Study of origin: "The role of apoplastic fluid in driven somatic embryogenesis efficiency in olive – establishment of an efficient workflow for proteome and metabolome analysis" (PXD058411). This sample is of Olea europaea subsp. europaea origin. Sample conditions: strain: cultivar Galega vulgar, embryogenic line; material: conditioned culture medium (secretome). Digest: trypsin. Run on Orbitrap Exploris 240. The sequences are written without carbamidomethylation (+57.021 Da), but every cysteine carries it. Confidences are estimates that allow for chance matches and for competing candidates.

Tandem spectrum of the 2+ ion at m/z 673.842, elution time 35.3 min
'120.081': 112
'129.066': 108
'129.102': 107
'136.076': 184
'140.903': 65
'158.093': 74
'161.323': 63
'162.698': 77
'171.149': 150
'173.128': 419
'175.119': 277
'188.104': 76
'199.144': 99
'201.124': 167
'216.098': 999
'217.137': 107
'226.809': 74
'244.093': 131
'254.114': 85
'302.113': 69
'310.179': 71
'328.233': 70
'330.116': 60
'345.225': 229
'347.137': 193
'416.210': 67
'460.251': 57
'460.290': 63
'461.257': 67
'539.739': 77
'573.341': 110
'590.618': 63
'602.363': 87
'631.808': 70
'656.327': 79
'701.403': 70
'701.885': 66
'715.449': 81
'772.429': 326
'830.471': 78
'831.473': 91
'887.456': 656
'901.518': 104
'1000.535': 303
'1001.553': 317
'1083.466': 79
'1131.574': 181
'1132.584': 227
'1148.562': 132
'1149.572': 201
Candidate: TNMLDAQIDAVR
Confidence: 99%
PTMs: none
Monoisotopic mass: 1345.6660 Da
Explained intensity: 50%
Species: Olea europaea
Precursor neutral mass: 1345.669 Da
Specificity: one end was not made by the enzyme
Order taken from the database: T1-N2, A10-V11
Peak annotations:
158.093: y_1-17
175.119: y_1
188.104: a_2
216.098: b_2
330.116: b_3-17
345.225: y_3
347.137: b_3
460.251: y_4
573.341: y_5
701.403: y_6
772.429: y_7
887.456: y_8
1000.535: y_9
1131.574: y_10
1132.584: y_10+i